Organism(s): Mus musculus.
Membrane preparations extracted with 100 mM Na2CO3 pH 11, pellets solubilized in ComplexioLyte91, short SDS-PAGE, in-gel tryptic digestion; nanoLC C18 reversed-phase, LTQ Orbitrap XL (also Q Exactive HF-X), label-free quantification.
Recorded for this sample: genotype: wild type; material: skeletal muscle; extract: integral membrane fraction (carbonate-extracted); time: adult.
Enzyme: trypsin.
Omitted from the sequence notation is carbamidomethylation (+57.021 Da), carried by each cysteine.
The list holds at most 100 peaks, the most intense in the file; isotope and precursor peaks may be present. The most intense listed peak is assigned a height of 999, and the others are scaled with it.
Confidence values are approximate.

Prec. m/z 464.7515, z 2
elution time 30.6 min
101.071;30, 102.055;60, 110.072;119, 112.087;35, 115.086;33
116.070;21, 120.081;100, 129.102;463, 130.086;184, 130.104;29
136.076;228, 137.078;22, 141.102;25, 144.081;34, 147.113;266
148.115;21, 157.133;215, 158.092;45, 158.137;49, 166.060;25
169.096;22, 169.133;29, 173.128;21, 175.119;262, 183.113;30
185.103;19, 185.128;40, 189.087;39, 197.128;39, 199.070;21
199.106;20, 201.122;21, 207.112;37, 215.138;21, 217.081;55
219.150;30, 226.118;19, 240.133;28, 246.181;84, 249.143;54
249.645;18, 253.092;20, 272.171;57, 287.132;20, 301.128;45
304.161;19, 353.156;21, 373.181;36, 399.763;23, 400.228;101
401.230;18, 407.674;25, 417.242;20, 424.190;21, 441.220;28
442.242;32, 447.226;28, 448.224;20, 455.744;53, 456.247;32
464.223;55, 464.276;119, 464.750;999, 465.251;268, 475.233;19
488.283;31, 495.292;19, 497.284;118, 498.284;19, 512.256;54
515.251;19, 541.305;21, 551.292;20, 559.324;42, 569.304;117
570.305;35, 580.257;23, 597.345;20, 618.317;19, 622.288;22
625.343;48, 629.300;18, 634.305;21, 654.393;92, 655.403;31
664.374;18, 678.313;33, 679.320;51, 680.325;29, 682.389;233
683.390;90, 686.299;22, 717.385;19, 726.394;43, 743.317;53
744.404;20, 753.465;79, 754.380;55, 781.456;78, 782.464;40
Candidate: (fo)-RGQAALER
Confidence: leaning
Peak assignments: 175.12 -> y1 | 304.16 -> y2 | 417.24 -> y3 | 488.28 -> y4 | 559.32 -> y5 | 744.40 -> y7 | 185.10 -> b1 | 441.22 -> b4 | 512.26 -> b5 | 625.34 -> b6 | 754.38 -> b7 | 158.09 -> y1-NH3 | 287.13 -> y2-NH3 | 541.31 -> y5-H2O | 726.39 -> y7-H2O | 353.16 -> b3-NH3 | 424.19 -> b4-NH3 | 597.35 -> a6 | 455.74 -> precursor-H2O^2 | 464.75 -> precursor^2 | 101.07 -> imm Q | 102.06 -> imm E | 112.09 -> imm R-NH3 | 456.25 -> precursor-H2O^2 isotope | 465.25 -> precursor^2 isotope